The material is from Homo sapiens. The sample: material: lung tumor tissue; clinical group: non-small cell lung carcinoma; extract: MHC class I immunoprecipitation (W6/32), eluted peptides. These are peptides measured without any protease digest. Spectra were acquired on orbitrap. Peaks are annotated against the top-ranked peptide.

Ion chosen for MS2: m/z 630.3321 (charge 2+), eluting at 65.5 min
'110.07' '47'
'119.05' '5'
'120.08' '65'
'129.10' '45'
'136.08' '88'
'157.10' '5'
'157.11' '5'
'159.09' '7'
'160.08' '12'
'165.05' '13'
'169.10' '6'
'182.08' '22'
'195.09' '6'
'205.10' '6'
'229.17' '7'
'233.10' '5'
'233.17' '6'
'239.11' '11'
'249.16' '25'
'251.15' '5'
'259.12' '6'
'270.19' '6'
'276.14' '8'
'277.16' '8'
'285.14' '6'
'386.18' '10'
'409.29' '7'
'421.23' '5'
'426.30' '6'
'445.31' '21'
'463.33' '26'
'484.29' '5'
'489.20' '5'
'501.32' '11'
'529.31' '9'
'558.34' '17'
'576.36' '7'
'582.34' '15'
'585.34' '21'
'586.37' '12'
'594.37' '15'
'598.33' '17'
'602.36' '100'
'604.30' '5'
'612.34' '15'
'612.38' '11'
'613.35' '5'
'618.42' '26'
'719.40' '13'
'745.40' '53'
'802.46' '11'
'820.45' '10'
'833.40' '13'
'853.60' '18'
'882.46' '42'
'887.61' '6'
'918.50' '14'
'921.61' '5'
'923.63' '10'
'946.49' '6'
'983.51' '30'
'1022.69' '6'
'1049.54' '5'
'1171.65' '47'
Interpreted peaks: 182.08 -> y1 +Y | 598.33 -> y4 +FLR | 745.40 -> y5 +F | 882.46 -> y6 +H | 983.51 -> y7 +T | 277.16 -> b2 +YL | 249.16 -> a2 | 386.18 -> int. THF | 110.07 -> immonium H | 120.08 -> immonium F | 136.08 -> immonium Y
Potential peptides:
* YLTHFFLRY [high]
Modifications: none
Theoretical neutral mass: 1258.6499 Da
Share of listed intensity explained: 37%
Protein's organism: Homo sapiens
Residues whose order the peaks leave open: Y1-L2, F6-R8